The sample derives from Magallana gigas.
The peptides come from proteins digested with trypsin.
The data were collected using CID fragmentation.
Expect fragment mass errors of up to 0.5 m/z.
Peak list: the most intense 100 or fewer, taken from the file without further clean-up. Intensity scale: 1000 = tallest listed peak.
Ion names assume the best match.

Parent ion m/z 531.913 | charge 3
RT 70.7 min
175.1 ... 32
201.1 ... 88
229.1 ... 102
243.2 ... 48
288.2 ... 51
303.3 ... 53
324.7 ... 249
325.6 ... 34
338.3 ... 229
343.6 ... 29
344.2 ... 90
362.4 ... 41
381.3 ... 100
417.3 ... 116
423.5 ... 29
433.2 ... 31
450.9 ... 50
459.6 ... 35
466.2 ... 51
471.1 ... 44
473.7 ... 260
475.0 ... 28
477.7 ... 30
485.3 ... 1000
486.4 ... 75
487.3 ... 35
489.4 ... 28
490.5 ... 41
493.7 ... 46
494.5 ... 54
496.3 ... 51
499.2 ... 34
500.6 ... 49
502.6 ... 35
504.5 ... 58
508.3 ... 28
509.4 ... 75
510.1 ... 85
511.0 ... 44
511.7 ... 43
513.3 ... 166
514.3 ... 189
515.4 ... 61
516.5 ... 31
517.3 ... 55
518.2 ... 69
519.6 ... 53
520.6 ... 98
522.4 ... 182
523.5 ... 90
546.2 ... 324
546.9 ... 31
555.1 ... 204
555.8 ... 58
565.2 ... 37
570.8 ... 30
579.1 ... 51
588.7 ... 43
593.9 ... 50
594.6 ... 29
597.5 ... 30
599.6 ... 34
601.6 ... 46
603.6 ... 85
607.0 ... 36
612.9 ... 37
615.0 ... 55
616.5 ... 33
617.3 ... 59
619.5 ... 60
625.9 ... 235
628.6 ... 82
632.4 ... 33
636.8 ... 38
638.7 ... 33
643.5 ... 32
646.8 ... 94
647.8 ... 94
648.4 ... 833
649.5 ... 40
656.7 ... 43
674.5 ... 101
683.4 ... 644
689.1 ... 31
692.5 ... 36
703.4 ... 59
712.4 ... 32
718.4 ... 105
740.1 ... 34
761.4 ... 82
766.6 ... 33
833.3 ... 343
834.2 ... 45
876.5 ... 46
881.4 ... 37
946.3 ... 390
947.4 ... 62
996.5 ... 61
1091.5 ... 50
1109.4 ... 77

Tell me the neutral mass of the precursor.
(m/z − 1.00728) × 3 = 1592.717 Da.

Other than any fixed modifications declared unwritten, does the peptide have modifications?
No modifications to list.

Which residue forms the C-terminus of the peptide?
The residue is arginine (R).

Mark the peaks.
y3 = 485.3; y4 = 648.4; y10(2+) = 683.4; b7 = 833.3; b9-H2O(2+) = 546.2; b8(2+) = 473.7; y4(2+) = 324.7; y9(2+) = 625.9; y2 = 338.3; b7(2+) = 417.3; b6 = 718.4; b2 = 229.1; y10-H2O(2+) = 674.5; y5(2+) = 381.3; y7(2+) = 520.6; b3 = 344.2; a2 = 201.1; y5 = 761.4; y3 iso1 = 486.4; y6 = 876.5; b7 iso1 = 834.2; y4 iso1 = 649.5; y1 = 175.1

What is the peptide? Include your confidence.
DLDPNYDLYFYR
Assignment confidence: almost certain, 99%
Alternatives: nothing close

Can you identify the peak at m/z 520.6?
m/z 520.6 is assigned as y7(2+), that is, the last 7 residues (YDLYFYR), charge 2+.

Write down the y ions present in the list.
y1, y2, y3, y4, y5, y6, y7, y9 and y10.

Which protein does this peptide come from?
Fibropellin-1 (A0A8W8JHD7), residues 2467 to 2478.